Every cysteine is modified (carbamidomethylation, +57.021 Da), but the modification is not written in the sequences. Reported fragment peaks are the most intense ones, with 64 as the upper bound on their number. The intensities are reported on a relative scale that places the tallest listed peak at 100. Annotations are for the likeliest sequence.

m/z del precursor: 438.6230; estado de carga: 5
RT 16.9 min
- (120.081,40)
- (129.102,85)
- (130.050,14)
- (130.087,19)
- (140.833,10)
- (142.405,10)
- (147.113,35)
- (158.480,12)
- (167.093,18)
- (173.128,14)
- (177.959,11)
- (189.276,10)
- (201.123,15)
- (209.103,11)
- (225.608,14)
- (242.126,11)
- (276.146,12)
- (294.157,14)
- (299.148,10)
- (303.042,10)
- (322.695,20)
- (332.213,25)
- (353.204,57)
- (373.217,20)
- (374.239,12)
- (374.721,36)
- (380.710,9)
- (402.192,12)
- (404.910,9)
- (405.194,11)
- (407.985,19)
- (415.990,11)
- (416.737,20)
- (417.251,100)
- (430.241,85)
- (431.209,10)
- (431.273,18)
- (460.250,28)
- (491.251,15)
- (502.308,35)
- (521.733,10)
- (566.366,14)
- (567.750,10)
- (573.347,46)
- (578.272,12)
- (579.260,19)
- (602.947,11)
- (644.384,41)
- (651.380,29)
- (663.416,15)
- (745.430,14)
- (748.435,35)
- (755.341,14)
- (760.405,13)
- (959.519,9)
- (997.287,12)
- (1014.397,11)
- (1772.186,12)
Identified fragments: 129.102: a2 | 130.087: y1-17 | 147.113: y1 | 276.146: b3-18 | 294.157: b3 | 322.695: y6^2 | 373.217: y7^2 | 416.737: y8^2 | 431.273: y3 | 460.250: y9^2 | 502.308: y4 | 573.347: y5 | 578.272: b6-18 | 579.260: b11^2 | 644.384: y6 | 745.430: y7
Putative IDs:
  GVHSNTEAHHSISSTAAAQRK 99%
Chemical formula: C89H145N33O32 | Mass error: +2.4 ppm | Share of listed intensity explained: 35% | Backbone bonds with an ion: 10 of 20 | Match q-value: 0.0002 | Protein match: Titin isoform X1 (LOC113495447, A0A7E5VNR1) | Location: 4221-4241 | Organism: Trichoplusia ni | Neutral mass: 2188.079 Da | Residues the ladder does not order: G1-H3, S4-S11, Q19-R20

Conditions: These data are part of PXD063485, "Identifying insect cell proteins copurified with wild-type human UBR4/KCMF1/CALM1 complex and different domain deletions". Derived from Trichoplusia ni. Complexes overexpressed in High Five cells, purified by HisTrap and size-exclusion chromatography; in-solution urea denaturation, DTT/IAA, digestion with trypsin, LysC or AspN (semi-specific N-terminal search); Orbitrap Exploris 480. Sample details: strain: High Five cells; material: purified recombinant human UBR4/KCMF1/CALM1 complex with copurified insect proteins; extract: HisTrap affinity and size-exclusion purification. The proteins were cleaved with trypsin. Fragmentation by HCD; spectra measured on Orbitrap Exploris 480.